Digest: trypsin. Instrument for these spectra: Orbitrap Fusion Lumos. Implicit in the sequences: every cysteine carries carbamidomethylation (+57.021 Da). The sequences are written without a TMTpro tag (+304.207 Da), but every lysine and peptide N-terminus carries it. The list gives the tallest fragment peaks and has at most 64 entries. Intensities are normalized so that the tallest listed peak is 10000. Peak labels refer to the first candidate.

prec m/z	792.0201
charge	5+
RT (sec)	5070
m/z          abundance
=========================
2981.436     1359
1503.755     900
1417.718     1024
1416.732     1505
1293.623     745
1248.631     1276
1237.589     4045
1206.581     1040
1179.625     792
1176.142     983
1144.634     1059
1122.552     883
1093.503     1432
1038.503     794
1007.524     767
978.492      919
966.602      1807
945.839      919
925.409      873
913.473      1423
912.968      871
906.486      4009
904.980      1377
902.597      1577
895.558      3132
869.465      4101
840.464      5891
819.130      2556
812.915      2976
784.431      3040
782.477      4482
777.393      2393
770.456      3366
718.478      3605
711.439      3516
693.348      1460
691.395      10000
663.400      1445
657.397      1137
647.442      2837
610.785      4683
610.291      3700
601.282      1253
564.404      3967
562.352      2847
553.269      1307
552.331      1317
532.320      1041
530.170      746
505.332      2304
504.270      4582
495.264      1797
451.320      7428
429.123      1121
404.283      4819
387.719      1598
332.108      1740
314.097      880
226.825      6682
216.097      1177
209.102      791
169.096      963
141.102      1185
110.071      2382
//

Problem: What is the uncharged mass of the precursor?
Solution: The expression (m/z − 1.00728) × 5 evaluates to 3955.064 Da.

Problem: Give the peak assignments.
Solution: 451.320 = y1; 564.404 = y2; 711.439 = y3; 782.477 = y4; 895.558 = y5; 966.602 = y6; 552.331 = y7 2+; 657.397 = y9 2+; 1176.142 = y18 2+; 784.431 = y18 3+; 840.464 = y20 3+; 869.465 = y21 3+; 404.283 = b1; 505.332 = b2; 562.352 = b3; 691.395 = b4; 906.486 = b6; 1007.524 = b7; 1122.552 = b8; 1237.589 = b9; 647.442 = y3-CH4SO; 718.478 = y4-CH4SO; 902.597 = y6-CH4SO; 663.400 = a4; 141.102 = internal PA-CO; 169.096 = internal PA; 209.102 = internal HA; 216.097 = internal TN; 314.097 = internal TDD-H2O; 332.108 = internal TDD; 532.320 = internal PLHAL; 110.071 = Imm-H

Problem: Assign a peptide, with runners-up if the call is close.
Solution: VTGETNTDDLSPAPDAWSRPDIPLHALAM[Oxidation]LK
How sure: very strong